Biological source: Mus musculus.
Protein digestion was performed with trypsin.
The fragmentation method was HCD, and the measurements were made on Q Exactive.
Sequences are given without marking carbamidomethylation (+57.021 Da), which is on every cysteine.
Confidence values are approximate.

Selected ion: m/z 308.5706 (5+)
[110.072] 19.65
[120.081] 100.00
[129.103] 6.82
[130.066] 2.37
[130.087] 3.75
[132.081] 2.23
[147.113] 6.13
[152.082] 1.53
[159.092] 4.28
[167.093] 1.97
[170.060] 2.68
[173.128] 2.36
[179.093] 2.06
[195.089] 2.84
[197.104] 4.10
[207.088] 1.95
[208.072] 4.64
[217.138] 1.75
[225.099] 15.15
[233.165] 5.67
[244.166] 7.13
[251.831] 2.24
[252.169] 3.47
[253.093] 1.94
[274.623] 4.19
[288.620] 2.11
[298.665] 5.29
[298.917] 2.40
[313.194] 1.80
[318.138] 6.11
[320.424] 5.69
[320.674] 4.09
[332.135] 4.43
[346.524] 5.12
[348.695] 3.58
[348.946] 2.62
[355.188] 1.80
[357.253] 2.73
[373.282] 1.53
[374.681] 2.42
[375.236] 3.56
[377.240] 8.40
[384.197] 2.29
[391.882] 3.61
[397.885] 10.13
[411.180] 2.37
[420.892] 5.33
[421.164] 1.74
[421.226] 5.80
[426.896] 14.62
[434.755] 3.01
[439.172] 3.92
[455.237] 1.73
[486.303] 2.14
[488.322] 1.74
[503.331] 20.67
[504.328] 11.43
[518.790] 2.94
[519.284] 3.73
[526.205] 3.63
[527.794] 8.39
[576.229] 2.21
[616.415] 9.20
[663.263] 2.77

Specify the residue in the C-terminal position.
Lysine, symbol K.

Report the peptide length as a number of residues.
The peptide has 12 residues.

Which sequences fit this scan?
FLSHWDHITRVK
Chance of being right: 0.99

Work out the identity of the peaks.
110.072 → imm H
120.081 → imm F
129.103 → y(1)-H2O
130.087 → y(1)-NH3
147.113 → y(1)
159.092 → imm W
197.104 → SH-CO internal
207.088 → SH-H2O internal
225.099 → SH internal
233.165 → a(2)
251.831 → y(6)+++
252.169 → y(4)++
253.093 → DH internal
377.240 → y(6)++
397.885 → y(9)+++
411.180 → SHW internal
426.896 → y(10)+++
434.755 → y(7)++
439.172 → HWD internal
486.303 → y(4)-NH3
503.331 → y(4)
518.790 → y(8)-H2O++
519.284 → y(8)-NH3++
526.205 → SHWD internal
527.794 → y(8)++
576.229 → HWDH internal
616.415 → y(5)